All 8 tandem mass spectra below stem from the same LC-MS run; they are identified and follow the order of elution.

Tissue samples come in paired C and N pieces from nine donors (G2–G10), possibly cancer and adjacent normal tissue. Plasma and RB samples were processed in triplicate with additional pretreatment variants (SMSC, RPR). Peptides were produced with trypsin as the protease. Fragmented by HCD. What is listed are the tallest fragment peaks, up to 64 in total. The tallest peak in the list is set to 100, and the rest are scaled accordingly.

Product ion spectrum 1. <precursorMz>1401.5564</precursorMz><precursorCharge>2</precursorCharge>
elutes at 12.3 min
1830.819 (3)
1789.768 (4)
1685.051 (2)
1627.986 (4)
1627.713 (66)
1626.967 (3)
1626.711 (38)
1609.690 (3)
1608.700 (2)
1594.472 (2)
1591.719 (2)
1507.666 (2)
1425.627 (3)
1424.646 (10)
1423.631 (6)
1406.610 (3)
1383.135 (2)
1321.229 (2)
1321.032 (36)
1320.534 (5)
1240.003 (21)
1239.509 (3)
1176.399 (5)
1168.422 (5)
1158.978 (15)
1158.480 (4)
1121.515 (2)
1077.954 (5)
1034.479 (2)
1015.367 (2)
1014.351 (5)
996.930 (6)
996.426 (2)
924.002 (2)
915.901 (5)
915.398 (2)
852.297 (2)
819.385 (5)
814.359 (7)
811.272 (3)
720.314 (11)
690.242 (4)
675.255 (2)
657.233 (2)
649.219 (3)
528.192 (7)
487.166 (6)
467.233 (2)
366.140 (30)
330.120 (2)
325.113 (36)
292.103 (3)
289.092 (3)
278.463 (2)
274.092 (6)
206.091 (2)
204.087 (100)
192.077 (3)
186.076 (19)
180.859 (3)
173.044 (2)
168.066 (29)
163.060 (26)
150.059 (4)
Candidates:
1) TSNSSQVSNEQDK with an N-glycan of about 1378 Da, composition not settled: 90%
Interpreted peaks:
1830.819 (3) "unknown"
1789.768 (4) "unknown"
1685.051 (2) "unknown"
1627.986 (4) "unknown"
1627.713 (66) "Y1 M+1"
1626.967 (3) "unknown"
1626.711 (38) "Y1"
1609.690 (3) "unknown"
1608.700 (2) "unknown"
1594.472 (2) "unknown"
1591.719 (2) "unknown"
1507.666 (2) "unknown"
1425.627 (3) "unknown"
1424.646 (10) "Y0 M+1"
1423.631 (6) "Y0"
1406.610 (3) "unknown"
1383.135 (2) "unknown"
1321.229 (2) "unknown"
1321.032 (36) "unknown"
1320.534 (5) "unknown"
1240.003 (21) "unknown"
1239.509 (3) "unknown"
1176.399 (5) "unknown"
1168.422 (5) "unknown"
1158.978 (15) "unknown"
1158.480 (4) "Y5²⁺"
1121.515 (2) "y10"
1077.954 (5) "unknown"
1034.479 (2) "y9"
1015.367 (2) "unknown"
1014.351 (5) "unknown"
996.930 (6) "unknown"
996.426 (2) "Y3²⁺"
924.002 (2) "unknown"
915.901 (5) "unknown"
915.398 (2) "Y2²⁺"
852.297 (2) "unknown"
819.385 (5) "y7"
814.359 (7) "unknown"
811.272 (3) "unknown"
720.314 (11) "y6"
690.242 (4) "unknown"
675.255 (2) "unknown"
657.233 (2) "unknown"
649.219 (3) "unknown"
528.192 (7) "Hex2HexNAc"
487.166 (6) "unknown"
467.233 (2) "unknown"
366.140 (30) "HexHexNAc"
330.120 (2) "unknown"
325.113 (36) "unknown"
292.103 (3) "unknown"
289.092 (3) "unknown"
278.463 (2) "unknown"
274.092 (6) "unknown"
206.091 (2) "unknown"
204.087 (100) "HexNAc"
192.077 (3) "unknown"
186.076 (19) "HexNAc-H2O"
180.859 (3) "unknown"
173.044 (2) "unknown"
168.066 (29) "HexNAc-2H2O"
163.060 (26) "unknown"
150.059 (4) "unknown"

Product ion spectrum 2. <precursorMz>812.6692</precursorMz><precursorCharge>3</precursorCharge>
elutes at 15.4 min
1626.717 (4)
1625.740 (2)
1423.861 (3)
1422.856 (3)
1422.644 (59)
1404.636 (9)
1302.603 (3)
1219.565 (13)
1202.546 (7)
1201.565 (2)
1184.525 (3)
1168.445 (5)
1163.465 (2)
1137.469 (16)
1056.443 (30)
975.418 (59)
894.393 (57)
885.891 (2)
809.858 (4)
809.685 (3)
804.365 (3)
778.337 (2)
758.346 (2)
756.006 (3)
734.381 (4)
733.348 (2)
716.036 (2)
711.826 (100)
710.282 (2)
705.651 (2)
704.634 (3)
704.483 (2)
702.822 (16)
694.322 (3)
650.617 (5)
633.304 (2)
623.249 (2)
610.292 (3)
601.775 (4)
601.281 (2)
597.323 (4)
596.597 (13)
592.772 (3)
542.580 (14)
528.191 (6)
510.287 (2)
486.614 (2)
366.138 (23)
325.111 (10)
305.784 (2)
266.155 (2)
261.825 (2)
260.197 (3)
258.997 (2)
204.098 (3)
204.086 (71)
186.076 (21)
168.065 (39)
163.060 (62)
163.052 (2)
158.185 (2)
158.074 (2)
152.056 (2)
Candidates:
1) ENQN[+1216.4229]HSYSLK: 90%
Modifications: an N-glycan of composition HexNAc2Hex5 on N4
Theoretical neutral mass: 2434.9858 Da
Mass error: -0.0 ppm
Intensity explained: 72%
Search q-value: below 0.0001
Interpreted peaks:
1626.717 (4) "unknown"
1625.740 (2) "Y2"
1423.861 (3) "unknown"
1422.856 (3) "unknown"
1422.644 (59) "Y1"
1404.636 (9) "unknown"
1302.603 (3) "unknown"
1219.565 (13) "Y0"
1202.546 (7) "unknown"
1201.565 (2) "unknown"
1184.525 (3) "unknown"
1168.445 (5) "unknown"
1163.465 (2) "unknown"
1137.469 (16) "unknown"
1056.443 (30) "b9-NH3"
975.418 (59) "Y4²⁺"
894.393 (57) "Y3²⁺"
885.891 (2) "unknown"
809.858 (4) "unknown"
809.685 (3) "unknown"
804.365 (3) "unknown"
778.337 (2) "unknown"
758.346 (2) "unknown"
756.006 (3) "unknown"
734.381 (4) "y6"
733.348 (2) "unknown"
716.036 (2) "unknown"
711.826 (100) "Y1²⁺"
710.282 (2) "b6"
705.651 (2) "unknown"
704.634 (3) "Y5³⁺"
704.483 (2) "unknown"
702.822 (16) "unknown"
694.322 (3) "unknown"
650.617 (5) "Y4³⁺"
633.304 (2) "unknown"
623.249 (2) "b5"
610.292 (3) "Y0²⁺"
601.775 (4) "unknown"
601.281 (2) "unknown"
597.323 (4) "y5"
596.597 (13) "Y3³⁺"
592.772 (3) "unknown"
542.580 (14) "Y2³⁺"
528.191 (6) "Hex2HexNAc"
510.287 (2) "y4"
486.614 (2) "unknown"
366.138 (23) "HexHexNAc"
325.111 (10) "unknown"
305.784 (2) "unknown"
266.155 (2) "unknown"
261.825 (2) "unknown"
260.197 (3) "y2"
258.997 (2) "unknown"
204.098 (3) "unknown"
204.086 (71) "HexNAc"
186.076 (21) "HexNAc-H2O"
168.065 (39) "HexNAc-2H2O"
163.060 (62) "unknown"
163.052 (2) "unknown"
158.185 (2) "unknown"
158.074 (2) "unknown"
152.056 (2) "unknown"

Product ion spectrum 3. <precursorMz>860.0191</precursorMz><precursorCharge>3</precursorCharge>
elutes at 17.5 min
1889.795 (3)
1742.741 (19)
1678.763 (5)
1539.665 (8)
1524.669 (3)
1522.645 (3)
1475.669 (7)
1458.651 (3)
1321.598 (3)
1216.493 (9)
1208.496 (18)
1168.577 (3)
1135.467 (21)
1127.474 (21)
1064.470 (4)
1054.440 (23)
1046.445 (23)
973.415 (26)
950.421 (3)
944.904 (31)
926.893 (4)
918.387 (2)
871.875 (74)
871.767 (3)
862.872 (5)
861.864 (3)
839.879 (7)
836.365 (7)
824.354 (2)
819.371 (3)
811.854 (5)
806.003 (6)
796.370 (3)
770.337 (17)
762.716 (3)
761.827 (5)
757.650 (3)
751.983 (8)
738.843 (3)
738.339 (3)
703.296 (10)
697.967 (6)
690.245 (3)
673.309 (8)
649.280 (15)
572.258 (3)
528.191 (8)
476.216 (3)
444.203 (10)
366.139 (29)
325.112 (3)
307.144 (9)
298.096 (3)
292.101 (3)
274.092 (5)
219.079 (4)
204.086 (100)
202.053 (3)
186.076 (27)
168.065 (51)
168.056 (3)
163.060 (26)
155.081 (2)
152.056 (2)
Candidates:
1) AM[+15.9949]SGINNYTQHC[+57.0215]K plus an N-glycan near 1038 Da; its composition is open: 90%
Interpreted peaks:
1889.795 (3) "unknown"
1742.741 (19) "Y1"
1678.763 (5) "unknown"
1539.665 (8) "Y0"
1524.669 (3) "unknown"
1522.645 (3) "unknown"
1475.669 (7) "unknown"
1458.651 (3) "unknown"
1321.598 (3) "y11"
1216.493 (9) "b11-NH3"
1208.496 (18) "unknown"
1168.577 (3) "unknown"
1135.467 (21) "Y4²⁺"
1127.474 (21) "unknown"
1064.470 (4) "y8"
1054.440 (23) "Y3²⁺"
1046.445 (23) "y8-H2O"
973.415 (26) "Y2²⁺"
950.421 (3) "y7"
944.904 (31) "Y1+Fuc²⁺"
926.893 (4) "unknown"
918.387 (2) "unknown"
871.875 (74) "Y1²⁺"
871.767 (3) "unknown"
862.872 (5) "unknown"
861.864 (3) "unknown"
839.879 (7) "unknown"
836.365 (7) "y6"
824.354 (2) "unknown"
819.371 (3) "unknown"
811.854 (5) "unknown"
806.003 (6) "unknown"
796.370 (3) "unknown"
770.337 (17) "Y0²⁺"
762.716 (3) "unknown"
761.827 (5) "unknown"
757.650 (3) "unknown"
751.983 (8) "unknown"
738.843 (3) "unknown"
738.339 (3) "unknown"
703.296 (10) "Y3³⁺"
697.967 (6) "Y2+Fuc³⁺"
690.245 (3) "unknown"
673.309 (8) "y5"
649.280 (15) "Y2³⁺"
572.258 (3) "y4"
528.191 (8) "Hex2HexNAc"
476.216 (3) "b5"
444.203 (10) "y3"
366.139 (29) "HexHexNAc"
325.112 (3) "unknown"
307.144 (9) "y2"
298.096 (3) "internal-HC[+57.0215]"
292.101 (3) "unknown"
274.092 (5) "unknown"
219.079 (4) "b2"
204.086 (100) "HexNAc"
202.053 (3) "unknown"
186.076 (27) "HexNAc-H2O"
168.065 (51) "HexNAc-2H2O"
168.056 (3) "unknown"
163.060 (26) "unknown"
155.081 (2) "b2-CH4SO"
152.056 (2) "unknown"

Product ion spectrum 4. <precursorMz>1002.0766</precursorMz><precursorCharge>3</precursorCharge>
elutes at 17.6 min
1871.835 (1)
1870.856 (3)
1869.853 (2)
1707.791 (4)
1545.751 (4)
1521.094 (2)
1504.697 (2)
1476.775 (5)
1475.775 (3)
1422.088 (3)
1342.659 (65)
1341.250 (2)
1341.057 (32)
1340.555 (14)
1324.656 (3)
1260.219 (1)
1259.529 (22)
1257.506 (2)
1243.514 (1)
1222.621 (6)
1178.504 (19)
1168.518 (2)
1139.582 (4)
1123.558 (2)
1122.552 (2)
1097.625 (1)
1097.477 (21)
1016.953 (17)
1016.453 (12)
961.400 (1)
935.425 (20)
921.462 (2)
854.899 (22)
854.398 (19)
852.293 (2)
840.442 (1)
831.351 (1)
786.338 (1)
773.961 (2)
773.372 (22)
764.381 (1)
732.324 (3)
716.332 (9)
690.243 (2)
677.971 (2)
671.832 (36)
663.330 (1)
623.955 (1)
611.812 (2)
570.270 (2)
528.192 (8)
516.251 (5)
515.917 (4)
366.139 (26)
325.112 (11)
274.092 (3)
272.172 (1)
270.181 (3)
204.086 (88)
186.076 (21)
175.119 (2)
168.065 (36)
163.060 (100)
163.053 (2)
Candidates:
1) LGVIEDHSNR with an N-glycan of about 1865 Da, composition not settled: 90%
Interpreted peaks:
1871.835 (1) "unknown"
1870.856 (3) "Y4 M+1"
1869.853 (2) "Y4"
1707.791 (4) "Y3"
1545.751 (4) "Y2"
1521.094 (2) "unknown"
1504.697 (2) "unknown"
1476.775 (5) "unknown"
1475.775 (3) "unknown"
1422.088 (3) "unknown"
1342.659 (65) "Y1"
1341.250 (2) "unknown"
1341.057 (32) "unknown"
1340.555 (14) "unknown"
1324.656 (3) "unknown"
1260.219 (1) "unknown"
1259.529 (22) "unknown"
1257.506 (2) "unknown"
1243.514 (1) "unknown"
1222.621 (6) "unknown"
1178.504 (19) "unknown"
1168.518 (2) "unknown"
1139.582 (4) "Y0"
1123.558 (2) "unknown"
1122.552 (2) "unknown"
1097.625 (1) "unknown"
1097.477 (21) "unknown"
1016.953 (17) "Y5²⁺ M+1"
1016.453 (12) "Y5²⁺"
961.400 (1) "unknown"
935.425 (20) "Y4²⁺"
921.462 (2) "unknown"
854.899 (22) "Y3²⁺ M+1"
854.398 (19) "Y3²⁺"
852.293 (2) "unknown"
840.442 (1) "unknown"
831.351 (1) "unknown"
786.338 (1) "unknown"
773.961 (2) "unknown"
773.372 (22) "Y2²⁺"
764.381 (1) "b7"
732.324 (3) "unknown"
716.332 (9) "unknown"
690.243 (2) "unknown"
677.971 (2) "Y5³⁺"
671.832 (36) "Y1²⁺"
663.330 (1) "unknown"
623.955 (1) "Y4³⁺"
611.812 (2) "unknown"
570.270 (2) "unknown"
528.192 (8) "Hex2HexNAc"
516.251 (5) "Y2³⁺ M+1"
515.917 (4) "Y2³⁺"
366.139 (26) "HexHexNAc"
325.112 (11) "unknown"
274.092 (3) "unknown"
272.172 (1) "unknown"
270.181 (3) "b3"
204.086 (88) "HexNAc"
186.076 (21) "HexNAc-H2O"
175.119 (2) "y1"
168.065 (36) "HexNAc-2H2O"
163.060 (100) "unknown"
163.053 (2) "unknown"

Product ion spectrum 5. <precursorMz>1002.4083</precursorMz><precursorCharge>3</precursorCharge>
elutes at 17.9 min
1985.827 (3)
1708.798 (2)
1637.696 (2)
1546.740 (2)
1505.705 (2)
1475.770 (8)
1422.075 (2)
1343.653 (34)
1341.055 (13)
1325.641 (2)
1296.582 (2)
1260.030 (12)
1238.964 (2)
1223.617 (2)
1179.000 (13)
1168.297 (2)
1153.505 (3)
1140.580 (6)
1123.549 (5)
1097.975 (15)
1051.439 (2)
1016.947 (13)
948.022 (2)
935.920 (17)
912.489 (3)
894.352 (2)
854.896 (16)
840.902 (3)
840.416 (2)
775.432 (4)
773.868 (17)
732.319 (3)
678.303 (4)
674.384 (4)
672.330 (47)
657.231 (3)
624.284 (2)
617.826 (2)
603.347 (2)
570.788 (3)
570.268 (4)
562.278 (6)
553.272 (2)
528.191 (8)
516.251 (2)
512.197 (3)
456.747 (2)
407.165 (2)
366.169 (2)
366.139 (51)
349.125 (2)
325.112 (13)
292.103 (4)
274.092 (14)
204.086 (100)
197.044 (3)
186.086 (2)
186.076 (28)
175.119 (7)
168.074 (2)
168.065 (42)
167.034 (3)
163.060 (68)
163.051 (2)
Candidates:
1) NNHTASILDR with an N-glycan of about 1865 Da, composition not settled: 90%
Interpreted peaks:
1985.827 (3) "unknown"
1708.798 (2) "Y3"
1637.696 (2) "unknown"
1546.740 (2) "Y2"
1505.705 (2) "unknown"
1475.770 (8) "unknown"
1422.075 (2) "unknown"
1343.653 (34) "Y1"
1341.055 (13) "unknown"
1325.641 (2) "unknown"
1296.582 (2) "unknown"
1260.030 (12) "unknown"
1238.964 (2) "unknown"
1223.617 (2) "unknown"
1179.000 (13) "unknown"
1168.297 (2) "unknown"
1153.505 (3) "unknown"
1140.580 (6) "Y0"
1123.549 (5) "unknown"
1097.975 (15) "unknown"
1051.439 (2) "unknown"
1016.947 (13) "Y5²⁺"
948.022 (2) "unknown"
935.920 (17) "Y4²⁺"
912.489 (3) "y8"
894.352 (2) "unknown"
854.896 (16) "Y3²⁺"
840.902 (3) "unknown"
840.416 (2) "unknown"
775.432 (4) "y7"
773.868 (17) "Y2²⁺"
732.319 (3) "unknown"
678.303 (4) "Y5³⁺"
674.384 (4) "y6"
672.330 (47) "Y1²⁺"
657.231 (3) "unknown"
624.284 (2) "Y4³⁺"
617.826 (2) "unknown"
603.347 (2) "y5"
570.788 (3) "Y0²⁺"
570.268 (4) "Y3³⁺"
562.278 (6) "unknown"
553.272 (2) "unknown"
528.191 (8) "Hex2HexNAc"
516.251 (2) "Y2³⁺"
512.197 (3) "unknown"
456.747 (2) "y8²⁺"
407.165 (2) "unknown"
366.169 (2) "unknown"
366.139 (51) "HexHexNAc"
349.125 (2) "b3-NH3"
325.112 (13) "unknown"
292.103 (4) "unknown"
274.092 (14) "unknown"
204.086 (100) "HexNAc"
197.044 (3) "unknown"
186.086 (2) "unknown"
186.076 (28) "HexNAc-H2O"
175.119 (7) "y1"
168.074 (2) "unknown"
168.065 (42) "HexNAc-2H2O"
167.034 (3) "unknown"
163.060 (68) "unknown"
163.051 (2) "unknown"

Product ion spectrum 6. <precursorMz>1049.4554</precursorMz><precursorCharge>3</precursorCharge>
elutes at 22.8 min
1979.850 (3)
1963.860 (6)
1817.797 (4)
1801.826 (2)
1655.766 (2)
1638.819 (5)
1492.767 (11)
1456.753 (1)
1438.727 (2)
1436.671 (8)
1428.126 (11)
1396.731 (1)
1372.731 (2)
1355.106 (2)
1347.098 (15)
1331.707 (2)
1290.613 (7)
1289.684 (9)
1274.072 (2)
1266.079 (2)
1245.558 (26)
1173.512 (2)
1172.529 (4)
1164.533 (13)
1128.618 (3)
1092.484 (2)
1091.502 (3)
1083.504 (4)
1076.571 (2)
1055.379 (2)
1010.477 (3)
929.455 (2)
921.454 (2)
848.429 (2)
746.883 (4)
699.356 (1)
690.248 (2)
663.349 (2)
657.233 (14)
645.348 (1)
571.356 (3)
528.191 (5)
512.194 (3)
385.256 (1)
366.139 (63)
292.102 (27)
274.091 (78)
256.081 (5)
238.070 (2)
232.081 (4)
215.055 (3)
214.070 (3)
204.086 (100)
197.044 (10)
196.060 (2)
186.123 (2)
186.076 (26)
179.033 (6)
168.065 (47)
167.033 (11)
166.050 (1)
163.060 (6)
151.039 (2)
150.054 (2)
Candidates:
1) N[+1856.6556]VTAQIC[+57.0215]IDKK: 90%
Modifications: an N-glycan of composition HexNAc3Hex5Fuc1NeuAc1 on N1 and carbamidomethylation on C7
Theoretical neutral mass: 3145.3365 Da
Mass error: +2.5 ppm
Intensity explained: 68%
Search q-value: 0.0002
Interpreted peaks:
1979.850 (3) "unknown"
1963.860 (6) "unknown"
1817.797 (4) "unknown"
1801.826 (2) "unknown"
1655.766 (2) "unknown"
1638.819 (5) "Y1+Fuc"
1492.767 (11) "Y1"
1456.753 (1) "unknown"
1438.727 (2) "unknown"
1436.671 (8) "unknown"
1428.126 (11) "unknown"
1396.731 (1) "unknown"
1372.731 (2) "unknown"
1355.106 (2) "unknown"
1347.098 (15) "unknown"
1331.707 (2) "unknown"
1290.613 (7) "unknown"
1289.684 (9) "Y0"
1274.072 (2) "unknown"
1266.079 (2) "unknown"
1245.558 (26) "unknown"
1173.512 (2) "unknown"
1172.529 (4) "unknown"
1164.533 (13) "unknown"
1128.618 (3) "unknown"
1092.484 (2) "unknown"
1091.502 (3) "Y5²⁺"
1083.504 (4) "unknown"
1076.571 (2) "y9"
1055.379 (2) "unknown"
1010.477 (3) "Y4²⁺"
929.455 (2) "Y3²⁺"
921.454 (2) "Y2+Fuc²⁺"
848.429 (2) "Y2²⁺"
746.883 (4) "Y1²⁺"
699.356 (1) "unknown"
690.248 (2) "unknown"
663.349 (2) "y5"
657.233 (14) "HexHexNAcNeuAc"
645.348 (1) "y5-H2O"
571.356 (3) "unknown"
528.191 (5) "Hex2HexNAc"
512.194 (3) "HexHexNAcFuc"
385.256 (1) "unknown"
366.139 (63) "HexHexNAc"
292.102 (27) "NeuAc"
274.091 (78) "NeuAc-H2O"
256.081 (5) "unknown"
238.070 (2) "unknown"
232.081 (4) "unknown"
215.055 (3) "unknown"
214.070 (3) "unknown"
204.086 (100) "HexNAc"
197.044 (10) "unknown"
196.060 (2) "unknown"
186.123 (2) "a2"
186.076 (26) "HexNAc-H2O"
179.033 (6) "unknown"
168.065 (47) "HexNAc-2H2O"
167.033 (11) "unknown"
166.050 (1) "unknown"
163.060 (6) "unknown"
151.039 (2) "unknown"
150.054 (2) "unknown"

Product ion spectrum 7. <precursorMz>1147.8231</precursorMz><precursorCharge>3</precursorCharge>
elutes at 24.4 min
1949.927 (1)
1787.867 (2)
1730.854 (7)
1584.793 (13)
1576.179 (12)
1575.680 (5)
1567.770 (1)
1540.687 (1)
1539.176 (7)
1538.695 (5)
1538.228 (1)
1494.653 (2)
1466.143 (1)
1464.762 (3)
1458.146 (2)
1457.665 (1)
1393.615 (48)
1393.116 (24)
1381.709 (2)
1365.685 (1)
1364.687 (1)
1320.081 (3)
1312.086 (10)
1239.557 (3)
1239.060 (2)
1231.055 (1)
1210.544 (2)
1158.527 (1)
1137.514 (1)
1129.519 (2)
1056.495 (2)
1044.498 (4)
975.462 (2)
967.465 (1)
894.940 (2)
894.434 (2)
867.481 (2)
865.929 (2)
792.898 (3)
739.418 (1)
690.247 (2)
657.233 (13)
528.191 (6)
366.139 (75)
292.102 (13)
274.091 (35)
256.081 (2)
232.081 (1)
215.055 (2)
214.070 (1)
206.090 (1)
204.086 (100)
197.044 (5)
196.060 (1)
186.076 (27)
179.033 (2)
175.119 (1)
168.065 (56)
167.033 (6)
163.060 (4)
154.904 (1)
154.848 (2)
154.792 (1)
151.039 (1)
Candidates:
1) DN[+2059.7349]ATLQATLHAAR: 90%
Modifications: an N-glycan of composition HexNAc4Hex5Fuc1NeuAc1 on N2
Theoretical neutral mass: 3440.4459 Da
Mass error: +0.5 ppm
Intensity explained: 67%
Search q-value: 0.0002
Interpreted peaks:
1949.927 (1) "Y3"
1787.867 (2) "Y2"
1730.854 (7) "Y1+Fuc"
1584.793 (13) "Y1"
1576.179 (12) "unknown"
1575.680 (5) "unknown"
1567.770 (1) "unknown"
1540.687 (1) "unknown"
1539.176 (7) "unknown"
1538.695 (5) "unknown"
1538.228 (1) "unknown"
1494.653 (2) "unknown"
1466.143 (1) "unknown"
1464.762 (3) "unknown"
1458.146 (2) "unknown"
1457.665 (1) "unknown"
1393.615 (48) "unknown"
1393.116 (24) "unknown"
1381.709 (2) "Y0"
1365.685 (1) "unknown"
1364.687 (1) "unknown"
1320.081 (3) "unknown"
1312.086 (10) "unknown"
1239.557 (3) "unknown"
1239.060 (2) "unknown"
1231.055 (1) "unknown"
1210.544 (2) "unknown"
1158.527 (1) "unknown"
1137.514 (1) "Y5²⁺"
1129.519 (2) "unknown"
1056.495 (2) "Y4²⁺"
1044.498 (4) "unknown"
975.462 (2) "Y3²⁺"
967.465 (1) "Y2+Fuc²⁺"
894.940 (2) "Y2²⁺ M+1"
894.434 (2) "Y2²⁺"
867.481 (2) "y8"
865.929 (2) "Y1+Fuc²⁺"
792.898 (3) "Y1²⁺"
739.418 (1) "y7"
690.247 (2) "unknown"
657.233 (13) "HexHexNAcNeuAc"
528.191 (6) "Hex2HexNAc"
366.139 (75) "HexHexNAc"
292.102 (13) "NeuAc"
274.091 (35) "NeuAc-H2O"
256.081 (2) "unknown"
232.081 (1) "unknown"
215.055 (2) "unknown"
214.070 (1) "unknown"
206.090 (1) "unknown"
204.086 (100) "HexNAc"
197.044 (5) "unknown"
196.060 (1) "unknown"
186.076 (27) "HexNAc-H2O"
179.033 (2) "unknown"
175.119 (1) "y1"
168.065 (56) "HexNAc-2H2O"
167.033 (6) "unknown"
163.060 (4) "unknown"
154.904 (1) "unknown"
154.848 (2) "unknown"
154.792 (1) "unknown"
151.039 (1) "unknown"

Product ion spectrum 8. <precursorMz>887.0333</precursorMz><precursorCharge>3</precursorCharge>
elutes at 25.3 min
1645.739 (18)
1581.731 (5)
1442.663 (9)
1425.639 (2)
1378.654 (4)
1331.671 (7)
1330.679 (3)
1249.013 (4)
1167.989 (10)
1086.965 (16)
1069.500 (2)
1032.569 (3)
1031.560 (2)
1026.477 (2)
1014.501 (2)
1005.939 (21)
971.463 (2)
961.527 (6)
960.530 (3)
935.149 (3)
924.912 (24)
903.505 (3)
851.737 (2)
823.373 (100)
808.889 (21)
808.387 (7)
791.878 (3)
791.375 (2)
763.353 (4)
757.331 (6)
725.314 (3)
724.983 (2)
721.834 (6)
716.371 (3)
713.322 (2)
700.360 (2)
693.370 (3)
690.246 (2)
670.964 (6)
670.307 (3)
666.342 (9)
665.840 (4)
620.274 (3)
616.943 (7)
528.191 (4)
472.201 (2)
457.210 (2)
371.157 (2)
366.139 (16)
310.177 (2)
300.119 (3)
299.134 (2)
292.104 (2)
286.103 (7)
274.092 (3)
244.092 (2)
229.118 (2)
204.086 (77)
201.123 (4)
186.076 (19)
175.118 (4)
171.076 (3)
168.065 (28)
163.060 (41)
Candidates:
1) DLNETIHYM[+15.9949]YK with an N-glycan of about 1216 Da, composition not settled: 90%
Interpreted peaks:
1645.739 (18) "Y1"
1581.731 (5) "unknown"
1442.663 (9) "Y0"
1425.639 (2) "unknown"
1378.654 (4) "unknown"
1331.671 (7) "unknown"
1330.679 (3) "unknown"
1249.013 (4) "unknown"
1167.989 (10) "Y5²⁺"
1086.965 (16) "Y4²⁺"
1069.500 (2) "unknown"
1032.569 (3) "unknown"
1031.560 (2) "unknown"
1026.477 (2) "unknown"
1014.501 (2) "unknown"
1005.939 (21) "Y3²⁺"
971.463 (2) "y7"
961.527 (6) "unknown"
960.530 (3) "unknown"
935.149 (3) "unknown"
924.912 (24) "Y2²⁺"
903.505 (3) "unknown"
851.737 (2) "unknown"
823.373 (100) "Y1²⁺"
808.889 (21) "unknown"
808.387 (7) "unknown"
791.878 (3) "unknown"
791.375 (2) "unknown"
763.353 (4) "unknown"
757.331 (6) "y5"
725.314 (3) "Y4³⁺ M+1"
724.983 (2) "Y4³⁺"
721.834 (6) "Y0²⁺"
716.371 (3) "unknown"
713.322 (2) "unknown"
700.360 (2) "unknown"
693.370 (3) "unknown"
690.246 (2) "unknown"
670.964 (6) "Y3³⁺"
670.307 (3) "unknown"
666.342 (9) "unknown"
665.840 (4) "unknown"
620.274 (3) "y4"
616.943 (7) "Y2³⁺"
528.191 (4) "Hex2HexNAc"
472.201 (2) "b4"
457.210 (2) "y3"
371.157 (2) "unknown"
366.139 (16) "HexHexNAc"
310.177 (2) "y2"
300.119 (3) "unknown"
299.134 (2) "unknown"
292.104 (2) "unknown"
286.103 (7) "unknown"
274.092 (3) "unknown"
244.092 (2) "internal-NE"
229.118 (2) "b2"
204.086 (77) "HexNAc"
201.123 (4) "a2"
186.076 (19) "HexNAc-H2O"
175.118 (4) "unknown"
171.076 (3) "unknown"
168.065 (28) "HexNAc-2H2O"
163.060 (41) "unknown"